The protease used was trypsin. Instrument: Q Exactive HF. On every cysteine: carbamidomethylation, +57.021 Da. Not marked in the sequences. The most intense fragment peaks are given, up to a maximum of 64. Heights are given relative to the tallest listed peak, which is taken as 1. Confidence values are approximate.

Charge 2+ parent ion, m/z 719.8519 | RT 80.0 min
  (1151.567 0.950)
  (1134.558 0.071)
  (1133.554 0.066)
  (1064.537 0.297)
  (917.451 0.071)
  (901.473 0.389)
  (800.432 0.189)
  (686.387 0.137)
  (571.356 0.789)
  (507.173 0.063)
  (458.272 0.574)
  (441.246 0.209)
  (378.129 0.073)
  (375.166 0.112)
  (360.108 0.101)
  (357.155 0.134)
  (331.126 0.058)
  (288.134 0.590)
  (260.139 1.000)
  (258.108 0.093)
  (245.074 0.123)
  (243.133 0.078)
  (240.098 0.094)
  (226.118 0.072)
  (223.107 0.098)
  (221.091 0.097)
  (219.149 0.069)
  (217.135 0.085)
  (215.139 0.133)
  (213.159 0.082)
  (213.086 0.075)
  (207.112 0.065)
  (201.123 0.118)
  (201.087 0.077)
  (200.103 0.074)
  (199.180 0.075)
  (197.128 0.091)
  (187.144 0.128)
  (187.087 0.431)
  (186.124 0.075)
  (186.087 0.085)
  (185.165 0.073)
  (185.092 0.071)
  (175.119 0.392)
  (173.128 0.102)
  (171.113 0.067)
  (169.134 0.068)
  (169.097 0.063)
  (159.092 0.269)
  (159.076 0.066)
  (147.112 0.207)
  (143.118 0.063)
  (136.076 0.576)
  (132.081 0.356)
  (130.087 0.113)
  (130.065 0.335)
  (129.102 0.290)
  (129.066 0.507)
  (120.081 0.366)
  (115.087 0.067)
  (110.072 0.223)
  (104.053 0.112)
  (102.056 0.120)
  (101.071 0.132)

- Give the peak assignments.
  260.139 -> a2, 1151.567 -> y10, 571.356 -> y5, 288.134 -> b2, 136.076 -> imm(Y), 458.272 -> y4, 175.119 -> y1, 901.473 -> y8, 1064.537 -> y9, 159.092 -> imm(W), 441.246 -> y4-NH3, 800.432 -> y7, 686.387 -> y6, 357.155 -> b3-H2O, 375.166 -> b3, 1134.558 -> y10-H2O iso1, 185.092 -> int(PS), 1133.554 -> y10-H2O, 331.126 -> int(TND)

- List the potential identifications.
    TWSYTNDLPSVR | 99%

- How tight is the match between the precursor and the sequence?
  Theory gives m/z 719.8517; the error is then +0.3 ppm.

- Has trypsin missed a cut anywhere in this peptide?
  No.